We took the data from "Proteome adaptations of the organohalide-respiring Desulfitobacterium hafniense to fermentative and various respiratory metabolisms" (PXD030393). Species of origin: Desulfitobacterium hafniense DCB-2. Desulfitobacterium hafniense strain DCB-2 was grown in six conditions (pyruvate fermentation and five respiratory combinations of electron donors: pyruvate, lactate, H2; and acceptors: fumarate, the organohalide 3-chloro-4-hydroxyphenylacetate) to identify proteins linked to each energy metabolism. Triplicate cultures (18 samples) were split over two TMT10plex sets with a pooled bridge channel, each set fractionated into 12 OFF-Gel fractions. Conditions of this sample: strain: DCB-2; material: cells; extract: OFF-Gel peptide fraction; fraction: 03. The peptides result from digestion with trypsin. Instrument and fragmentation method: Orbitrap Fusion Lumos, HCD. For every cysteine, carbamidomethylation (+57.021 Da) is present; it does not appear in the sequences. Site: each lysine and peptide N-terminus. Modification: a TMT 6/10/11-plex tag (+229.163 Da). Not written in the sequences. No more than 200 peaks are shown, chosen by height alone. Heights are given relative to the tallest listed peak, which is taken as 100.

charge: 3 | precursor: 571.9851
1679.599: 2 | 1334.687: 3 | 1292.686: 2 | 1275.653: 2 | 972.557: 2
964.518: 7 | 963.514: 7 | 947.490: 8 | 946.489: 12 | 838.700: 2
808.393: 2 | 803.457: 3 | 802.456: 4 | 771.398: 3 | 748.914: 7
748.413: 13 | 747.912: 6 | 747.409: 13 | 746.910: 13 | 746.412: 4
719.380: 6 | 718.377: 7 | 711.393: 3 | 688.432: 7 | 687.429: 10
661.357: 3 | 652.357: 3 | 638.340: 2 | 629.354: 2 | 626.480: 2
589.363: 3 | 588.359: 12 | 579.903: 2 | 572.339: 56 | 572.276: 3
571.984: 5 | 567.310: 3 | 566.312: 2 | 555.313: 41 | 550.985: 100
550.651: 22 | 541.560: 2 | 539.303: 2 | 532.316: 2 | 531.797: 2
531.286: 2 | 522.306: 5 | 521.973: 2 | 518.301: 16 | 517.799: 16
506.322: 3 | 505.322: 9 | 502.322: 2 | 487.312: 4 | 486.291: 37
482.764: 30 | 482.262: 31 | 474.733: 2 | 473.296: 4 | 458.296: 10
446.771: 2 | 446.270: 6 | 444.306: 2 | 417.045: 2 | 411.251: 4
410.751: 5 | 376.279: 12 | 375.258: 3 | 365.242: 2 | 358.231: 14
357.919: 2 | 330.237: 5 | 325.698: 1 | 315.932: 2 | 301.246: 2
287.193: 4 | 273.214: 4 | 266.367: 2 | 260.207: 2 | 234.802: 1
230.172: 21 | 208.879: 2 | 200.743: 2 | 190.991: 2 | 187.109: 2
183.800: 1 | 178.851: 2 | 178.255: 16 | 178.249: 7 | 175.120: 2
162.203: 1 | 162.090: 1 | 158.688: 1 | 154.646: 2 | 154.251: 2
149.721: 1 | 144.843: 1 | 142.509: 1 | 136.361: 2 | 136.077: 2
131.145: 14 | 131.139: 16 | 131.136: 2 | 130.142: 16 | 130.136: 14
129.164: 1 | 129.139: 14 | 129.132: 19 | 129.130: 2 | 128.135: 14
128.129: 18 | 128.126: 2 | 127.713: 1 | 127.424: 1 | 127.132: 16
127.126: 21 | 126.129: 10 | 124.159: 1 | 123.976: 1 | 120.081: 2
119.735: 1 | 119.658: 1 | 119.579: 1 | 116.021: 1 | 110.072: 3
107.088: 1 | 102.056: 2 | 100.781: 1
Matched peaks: 102.056: imm. E | 126.129: tag reporter | 127.126: tag reporter | 127.132: tag reporter | 128.126: tag reporter | 128.129: tag reporter | 128.135: tag reporter | 129.130: tag reporter | 129.132: tag reporter | 129.139: tag reporter | 130.136: tag reporter | 130.142: tag reporter | 131.136: tag reporter | 131.139: tag reporter | 131.145: tag reporter | 136.077: imm. Y | 230.172: whole tag | 365.242: a1 | 376.279: y1 | 482.262: b6^2 | 482.764: b6^2 13C | 487.312: y2-H2O | 505.322: y2 | 506.322: y2 13C | 531.797: b7^2 | 532.316: b2-NH3 | 550.651: p-CH4SO^3 | 566.312: p-NH3^3 | 571.984: p^3 | 588.359: y3-CH4SO | 589.363: y3-CH4SO 13C | 629.354: y9-CH4SO^2 | 652.357: y3 | 661.357: y9^2 | 687.429: y4-CH4SO | 688.432: y4-CH4SO 13C | 718.377: b4-NH3 | 719.380: b4-NH3 13C | 802.456: y5-CH4SO | 803.457: y5-CH4SO 13C | 946.489: b6-NH3 | 947.490: b6-NH3 13C | 963.514: b6 | 964.518: b6 13C | 972.557: y7-CH4SO
Ranked matches:
1) YREGLDVM(+15.99)EK: very strong, 99%
Modified residues: oxidation on M8; Calculated mass: 1712.9173 Da; Precursor mass error: +9.4 ppm; Matched intensity: 45%; Backbone bonds with an ion: 5 of 9; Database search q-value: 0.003; From protein: Stage 0 sporulation protein A homolog (Dhaf_4304, B8FUN9); Protein's organism: Desulfitobacterium hafniense; Measured neutral mass: 1712.933 Da